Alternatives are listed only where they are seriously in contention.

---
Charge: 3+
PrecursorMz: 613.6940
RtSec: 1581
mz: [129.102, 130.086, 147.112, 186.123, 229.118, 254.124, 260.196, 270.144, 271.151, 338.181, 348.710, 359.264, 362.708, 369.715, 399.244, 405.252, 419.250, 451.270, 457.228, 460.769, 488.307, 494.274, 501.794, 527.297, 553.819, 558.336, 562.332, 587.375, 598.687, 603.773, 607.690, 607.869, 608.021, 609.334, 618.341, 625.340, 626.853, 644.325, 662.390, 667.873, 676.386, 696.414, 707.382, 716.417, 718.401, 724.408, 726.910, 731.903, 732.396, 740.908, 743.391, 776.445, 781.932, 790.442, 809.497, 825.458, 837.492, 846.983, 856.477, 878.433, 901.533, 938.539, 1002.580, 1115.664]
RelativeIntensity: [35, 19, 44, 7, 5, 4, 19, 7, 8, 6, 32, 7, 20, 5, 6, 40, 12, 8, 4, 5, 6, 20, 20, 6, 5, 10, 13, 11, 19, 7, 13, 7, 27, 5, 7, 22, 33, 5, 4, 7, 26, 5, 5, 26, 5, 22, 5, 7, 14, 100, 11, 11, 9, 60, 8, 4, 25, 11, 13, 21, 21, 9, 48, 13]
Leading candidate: NRKPEVITK(+57.02)EVEVIK (confidence 0.90)
Monoisotopic mass: 1838.0625 Da
Error: -1.3 ppm
Share of listed intensity explained: 78%
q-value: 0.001
Observed mass: 1838.060 Da
Residues whose order the peaks leave open: N1-R2, P4-E5
Ions assigned: 147.112 (y1); 260.196 (y2); 359.264 (y3); 488.307 (y4); 587.375 (y5); 716.417 (y6); 901.533 (y7); 451.270 (y7 2+); 1002.580 (y8); 501.794 (y8 2+); 1115.664 (y9); 558.336 (y9 2+); 607.869 (y10 2+); 271.151 (b2); 399.244 (b3); 625.340 (b5); 724.408 (b6); 362.708 (b6 2+); 837.492 (b7); 419.250 (b7 2+); 938.539 (b8); 562.332 (b9 2+); 626.853 (b10 2+); 676.386 (b11 2+); 740.908 (b12 2+); 790.442 (b13 2+); 846.983 (b14 2+); 129.102 (y1-H2O); 130.086 (y1-NH3); 776.445 (y13-NH3 2+); 254.124 (b2-NH3); 707.382 (b6-NH3); 460.769 (b8-H2O 2+); 553.819 (b9-NH3 2+); 618.341 (b10-NH3 2+); 667.873 (b11-NH3 2+); 731.903 (b12-H2O 2+); 732.396 (b12-NH3 2+); 781.932 (b13-NH3 2+); 696.414 (a6); 809.497 (a7); 607.690 (p-H2O 3+); 608.021 (p-NH3 3+); 229.118 (internal EV); 457.228 (internal EVEV)

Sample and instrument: The sample under study is from Prevotella intermedia ATCC 25611 = DSM 20706. Sample conditions: strain: ATCC 25611. Digestion: trypsin. The instrument used was Orbitrap Fusion Lumos.